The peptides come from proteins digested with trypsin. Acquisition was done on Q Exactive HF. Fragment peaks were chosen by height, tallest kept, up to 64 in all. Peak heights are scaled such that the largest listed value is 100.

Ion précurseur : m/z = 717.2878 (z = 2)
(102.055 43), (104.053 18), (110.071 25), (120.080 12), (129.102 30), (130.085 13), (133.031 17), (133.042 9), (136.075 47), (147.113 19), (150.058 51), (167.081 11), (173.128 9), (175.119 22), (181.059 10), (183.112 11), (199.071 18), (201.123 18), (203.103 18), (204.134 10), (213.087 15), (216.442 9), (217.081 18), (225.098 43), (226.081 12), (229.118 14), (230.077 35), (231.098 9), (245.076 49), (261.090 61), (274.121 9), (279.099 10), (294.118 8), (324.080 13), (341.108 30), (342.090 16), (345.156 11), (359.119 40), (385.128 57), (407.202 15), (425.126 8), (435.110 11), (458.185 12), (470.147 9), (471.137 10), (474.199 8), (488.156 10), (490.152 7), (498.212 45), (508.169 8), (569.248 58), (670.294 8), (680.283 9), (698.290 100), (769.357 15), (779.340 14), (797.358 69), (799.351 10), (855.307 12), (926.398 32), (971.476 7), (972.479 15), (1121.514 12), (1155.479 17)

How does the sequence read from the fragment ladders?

The 2+ precursor at m/z 717.2878 corresponds to a neutral mass of 1432.561 Da.

y series (read from the C-terminus; start 19.018, water plus a proton):
y1 150.058: +131.040 = M
y2 279.099: +129.041 = E
y4 508.169: +229.070 = a mass that would fit D + N
Beyond the last y ion, up to the whole peptide (MH+): 925.40 = a gap that this step does not resolve

b ladder, starting at 1.007 for a proton, read from the N-terminus:
b2 225.098: +224.091 = a mass that would fit H + S
b3 385.128: +160.030 = C(+57.02)
b4 498.212: +113.084 = L/I
b5 569.248: +71.036 = A
b6 698.290: +129.042 = E
b7 797.358: +99.068 = V
b8 926.398: +129.040 = E
b10 1155.479: +229.081 = a mass that would fit D + N
Last b ion to whole peptide (MH+, less water): 260.08 = a mass that would fit E + M

Sequence with mass gaps: [224.091]C(cam)LAEVE[229.081]EM. Mass does not tell L from I, so L stands for either.

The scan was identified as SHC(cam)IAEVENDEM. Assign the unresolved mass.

The gap of 224.091 is SH, calculated 224.091.
The gap of 229.081 is ND, calculated 229.070.
The whole peptide comes to 1432.560 Da, against 1432.561 measured.

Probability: 99%
Labelled peaks:
imm. E 102.055
imm. M 104.053
imm. H 110.071
imm. C(cam) 133.042
y1 150.058
EV-CO internal 201.123
DE-CO internal 217.081
b2 225.098
EV internal 229.118
ND internal 230.077
DE internal 245.076
y2-H2O 261.090
C(cam)I internal 274.121
y2 279.099
END-H2O internal 341.108
C(cam)IA internal 345.156
END internal 359.119
b3 385.128
VEND internal 458.185
C(cam)IAE internal 474.199
b4 498.212
y4 508.169
b5 569.248
a6 670.294
b6-H2O 680.283
b6 698.290
b7 797.358
b8 926.398
b10 1155.479